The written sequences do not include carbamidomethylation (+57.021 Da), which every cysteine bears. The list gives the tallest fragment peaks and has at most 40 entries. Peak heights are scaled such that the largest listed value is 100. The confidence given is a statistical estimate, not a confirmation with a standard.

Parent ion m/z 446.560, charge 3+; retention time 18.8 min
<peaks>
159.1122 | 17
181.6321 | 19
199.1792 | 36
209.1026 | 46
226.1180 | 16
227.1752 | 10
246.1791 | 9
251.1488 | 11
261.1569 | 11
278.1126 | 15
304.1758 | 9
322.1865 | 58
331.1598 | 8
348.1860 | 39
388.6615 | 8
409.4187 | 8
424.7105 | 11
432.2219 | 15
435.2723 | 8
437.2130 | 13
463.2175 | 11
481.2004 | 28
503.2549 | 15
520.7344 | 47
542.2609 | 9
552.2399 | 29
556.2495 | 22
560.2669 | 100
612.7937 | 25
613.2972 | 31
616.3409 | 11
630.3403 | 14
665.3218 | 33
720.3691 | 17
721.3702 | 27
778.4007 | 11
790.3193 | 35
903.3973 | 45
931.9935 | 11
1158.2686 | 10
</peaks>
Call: ILAHLDDPDSNK
Posterior probability: 99%
Alternative assignments: -
Modifications: none
Monoisotopic mass: 1336.6623 Da
Explained intensity: 67%
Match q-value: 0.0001
From protein: mRNA transport regulator MTR2 (MTR2, P34232)
Taxon: Saccharomyces cerevisiae
Order taken from the database: N11-K12
Matched peaks: [(199.1792, "a2"), (209.1026, "int(AH)"), (227.1752, "b2"), (251.1488, "int(HL)"), (261.1569, "y2"), (322.1865, "int(LAH)"), (331.1598, "y3-NH3"), (348.1860, "y3"), (435.2723, "b4"), (437.2130, "int(AHLD)"), (463.2175, "y4"), (481.2004, "int(HLDD)"), (520.7344, "y9^2"), (542.2609, "y5-H2O"), (556.2495, "y10^2"), (560.2669, "y5"), (612.7937, "y11^2"), (613.2972, "y11^2 13C"), (778.4007, "b7"), (790.3193, "y7"), (903.3973, "y8")]

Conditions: The sample was taken from Saccharomyces cerevisiae. Experimental condition: strain: BY4741; material: isolated vacuoles; genotype: vps35 deletion; time: stationary phase. Protease for the digest: trypsin. Instrument = Orbitrap Eclipse; fragmentation = HCD.